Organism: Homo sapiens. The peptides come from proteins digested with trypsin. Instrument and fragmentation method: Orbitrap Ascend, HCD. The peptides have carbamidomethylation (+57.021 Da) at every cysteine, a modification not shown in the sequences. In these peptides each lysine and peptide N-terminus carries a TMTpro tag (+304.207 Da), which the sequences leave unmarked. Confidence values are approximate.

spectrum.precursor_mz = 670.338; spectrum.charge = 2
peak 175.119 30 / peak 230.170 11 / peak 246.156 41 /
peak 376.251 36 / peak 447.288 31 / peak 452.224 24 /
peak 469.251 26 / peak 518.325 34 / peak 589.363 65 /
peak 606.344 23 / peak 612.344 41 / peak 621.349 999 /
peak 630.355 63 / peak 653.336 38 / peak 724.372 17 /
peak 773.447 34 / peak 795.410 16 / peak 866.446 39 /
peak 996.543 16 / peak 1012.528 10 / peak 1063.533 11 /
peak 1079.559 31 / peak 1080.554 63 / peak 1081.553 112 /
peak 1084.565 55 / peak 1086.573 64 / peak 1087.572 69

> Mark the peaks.
175.119 = y1 | 246.156 = y2 | 376.251 = b1 | 447.288 = b2 | 518.325 = b3 | 589.363 = b4 | 773.447 = b6 | 469.251 = y5-H3PO4 | 653.336 = y7-H3PO4 | 724.372 = y8-H3PO4 | 795.410 = y9-H3PO4 | 866.446 = y10-H3PO4 | 996.543 = b9-H3PO4 | 621.349 = p-H3PO4 2+

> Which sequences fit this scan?
1. AAAAPSPGS(+79.97)AR, strong, 95%

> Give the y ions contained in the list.
y1 and y2.

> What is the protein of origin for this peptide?
Cdc42 effector protein 4 (CDC42EP4, Q9H3Q1), residues 287 to 297.